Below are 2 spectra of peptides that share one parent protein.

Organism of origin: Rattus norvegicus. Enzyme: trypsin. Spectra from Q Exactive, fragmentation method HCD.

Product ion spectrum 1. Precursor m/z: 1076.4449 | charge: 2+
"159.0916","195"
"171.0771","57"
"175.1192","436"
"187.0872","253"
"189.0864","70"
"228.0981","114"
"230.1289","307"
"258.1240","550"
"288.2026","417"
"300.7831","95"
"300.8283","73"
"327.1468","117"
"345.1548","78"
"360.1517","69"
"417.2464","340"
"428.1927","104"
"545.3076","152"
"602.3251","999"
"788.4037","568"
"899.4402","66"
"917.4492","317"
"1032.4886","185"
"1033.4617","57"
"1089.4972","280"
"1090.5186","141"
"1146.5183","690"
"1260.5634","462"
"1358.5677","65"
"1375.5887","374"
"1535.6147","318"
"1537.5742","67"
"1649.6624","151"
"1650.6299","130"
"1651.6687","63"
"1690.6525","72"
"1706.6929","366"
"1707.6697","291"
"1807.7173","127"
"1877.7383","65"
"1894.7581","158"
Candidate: AWSTGNC[+57.0215]DNGGDEWGQEIR - 0.99
Assignments:
| m/z | ion |
|---|---|
| 159.0916 | Imm-W |
| 171.0771 | internal ST-18 |
| 175.1192 | y1 |
| 189.0864 | internal ST |
| 230.1289 | a2 |
| 258.1240 | b2 |
| 288.2026 | y2 |
| 327.1468 | b3-18 |
| 345.1548 | b3 |
| 360.1517 | internal STGN |
| 417.2464 | y3 |
| 428.1927 | b4-18 |
| 545.3076 | y4 |
| 602.3251 | y5 |
| 788.4037 | y6 |
| 899.4402 | y7-18 |
| 917.4492 | y7 |
| 1032.4886 | y8 |
| 1089.4972 | y9 |
| 1146.5183 | y10 |
| 1260.5634 | y11 |
| 1358.5677 | y12-17 |
| 1375.5887 | y12 |
| 1535.6147 | y13 |
| 1649.6624 | y14 |
| 1706.6929 | y15 |
| 1807.7173 | y16 |
| 1877.7383 | y17-17 |
| 1894.7581 | y17 |

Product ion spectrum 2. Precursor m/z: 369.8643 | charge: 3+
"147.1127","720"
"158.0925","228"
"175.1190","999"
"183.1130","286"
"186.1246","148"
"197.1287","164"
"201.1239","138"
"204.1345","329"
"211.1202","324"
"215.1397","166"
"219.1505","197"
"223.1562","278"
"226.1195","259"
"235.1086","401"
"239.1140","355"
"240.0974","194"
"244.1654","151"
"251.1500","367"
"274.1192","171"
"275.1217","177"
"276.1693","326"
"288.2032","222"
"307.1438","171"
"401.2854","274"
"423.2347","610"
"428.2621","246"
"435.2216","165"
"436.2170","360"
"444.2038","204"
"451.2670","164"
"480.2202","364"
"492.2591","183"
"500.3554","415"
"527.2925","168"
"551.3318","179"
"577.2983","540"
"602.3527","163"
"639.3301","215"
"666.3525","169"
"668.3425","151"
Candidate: QELADKFTR - 0.99
Assignments:
| m/z | ion |
|---|---|
| 158.0925 | y1-17 |
| 175.1190 | y1 |
| 240.0974 | b2-18 |
| 276.1693 | y2 |
| 423.2347 | y3 |
| 551.3318 | y4 |
| 666.3525 | y5 |

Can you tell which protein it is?
Serine/threonine-protein phosphatase CPPED1 (Cpped1, Q66H71).

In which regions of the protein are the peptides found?
AWSTGNCDNGGDEWGQEIR (48-66), QELADKFTR (228-236).

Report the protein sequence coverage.
Coverage: 28 of 312 residues, 9%.